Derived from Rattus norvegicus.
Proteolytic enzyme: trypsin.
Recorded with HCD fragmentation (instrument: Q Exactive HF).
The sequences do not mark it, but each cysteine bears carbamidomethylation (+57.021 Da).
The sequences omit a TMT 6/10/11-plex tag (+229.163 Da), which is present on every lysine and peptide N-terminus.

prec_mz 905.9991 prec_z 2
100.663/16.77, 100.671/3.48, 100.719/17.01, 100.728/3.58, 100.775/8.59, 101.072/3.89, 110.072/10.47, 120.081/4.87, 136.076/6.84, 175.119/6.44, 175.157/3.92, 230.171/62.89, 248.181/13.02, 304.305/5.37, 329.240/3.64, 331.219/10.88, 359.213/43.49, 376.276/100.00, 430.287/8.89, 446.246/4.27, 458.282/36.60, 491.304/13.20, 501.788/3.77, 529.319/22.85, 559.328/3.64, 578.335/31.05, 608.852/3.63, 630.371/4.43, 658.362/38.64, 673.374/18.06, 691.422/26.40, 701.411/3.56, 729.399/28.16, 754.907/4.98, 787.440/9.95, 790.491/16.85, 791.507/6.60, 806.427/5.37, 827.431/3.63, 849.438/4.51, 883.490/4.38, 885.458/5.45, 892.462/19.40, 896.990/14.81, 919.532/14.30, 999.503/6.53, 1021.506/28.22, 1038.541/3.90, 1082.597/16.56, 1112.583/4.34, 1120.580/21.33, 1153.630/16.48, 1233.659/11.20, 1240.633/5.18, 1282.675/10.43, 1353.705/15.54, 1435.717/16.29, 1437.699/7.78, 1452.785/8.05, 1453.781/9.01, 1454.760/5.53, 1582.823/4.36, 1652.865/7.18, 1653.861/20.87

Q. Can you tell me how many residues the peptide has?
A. It contains 12 residues.

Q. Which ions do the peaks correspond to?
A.
y_1: 376.276
y_2: 491.304
y_3: 578.335
y_4: 691.422
y_5: 790.491
y_6: 919.532
y_7: 1082.597
y_8: 1153.630
y_9: 1282.675
y_10: 1353.705
y_11: 1452.785
b_1: 359.213
b_2: 458.282
b_3: 529.319
b_4: 658.362
b_5: 729.399
b_6: 892.462
b_7: 1021.506
b_8: 1120.580
b_9: 1233.659
b_11: 1435.717
a_1: 331.219
a_2: 430.287
a_4: 630.371
p-H2O(2+): 896.990
imm. Y: 136.076
intact tag: 230.171
y_11+i: 1453.781

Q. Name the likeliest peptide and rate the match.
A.
1. EVAEAYEVLSDK | 99%

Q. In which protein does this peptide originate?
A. DnaJ heat shock protein family (Hsp40) member B2 (Dnajb2, A0A8I6A3U5), residues 48 to 59 (shared; other genes: 1).